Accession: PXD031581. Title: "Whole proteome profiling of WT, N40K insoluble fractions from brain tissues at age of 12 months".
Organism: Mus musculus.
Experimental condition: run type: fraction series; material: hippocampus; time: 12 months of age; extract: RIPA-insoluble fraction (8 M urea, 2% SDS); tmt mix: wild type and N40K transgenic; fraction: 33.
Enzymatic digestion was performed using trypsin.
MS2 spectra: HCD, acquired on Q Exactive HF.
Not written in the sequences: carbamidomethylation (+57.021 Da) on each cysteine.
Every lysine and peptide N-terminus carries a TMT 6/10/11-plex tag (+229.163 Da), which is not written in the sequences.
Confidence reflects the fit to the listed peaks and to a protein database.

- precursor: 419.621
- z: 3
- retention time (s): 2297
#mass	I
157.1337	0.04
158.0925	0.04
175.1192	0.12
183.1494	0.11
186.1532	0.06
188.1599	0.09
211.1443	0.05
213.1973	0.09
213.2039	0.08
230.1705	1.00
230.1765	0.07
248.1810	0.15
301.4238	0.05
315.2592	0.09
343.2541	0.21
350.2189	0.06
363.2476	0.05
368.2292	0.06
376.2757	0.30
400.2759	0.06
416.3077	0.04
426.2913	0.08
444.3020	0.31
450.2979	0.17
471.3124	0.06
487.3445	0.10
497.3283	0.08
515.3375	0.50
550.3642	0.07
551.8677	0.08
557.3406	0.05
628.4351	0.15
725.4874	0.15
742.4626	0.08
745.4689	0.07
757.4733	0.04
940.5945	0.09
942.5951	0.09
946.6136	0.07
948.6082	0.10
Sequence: LTAPLRK, 0.95
Modifications: only the fixed ones
Theoretical neutral mass: 1255.8382 Da
Backbone bonds with an ion: 4 of 6
Precursor neutral mass: 1255.841 Da
Order taken from the database: P4-R6
Assigned peaks:
ion	m/z
intact tag	230.1705
b3	515.3375
b2	444.3020
y1	376.2757
b1	343.2541
y3-NH3	628.4351
int(PL-CO)	183.1494
a3	487.3445
a1	315.2592
b2-H2O	426.2913
b3-H2O	497.3283
int(PL)	211.1443
y4-NH3^2	363.2476
a2	416.3077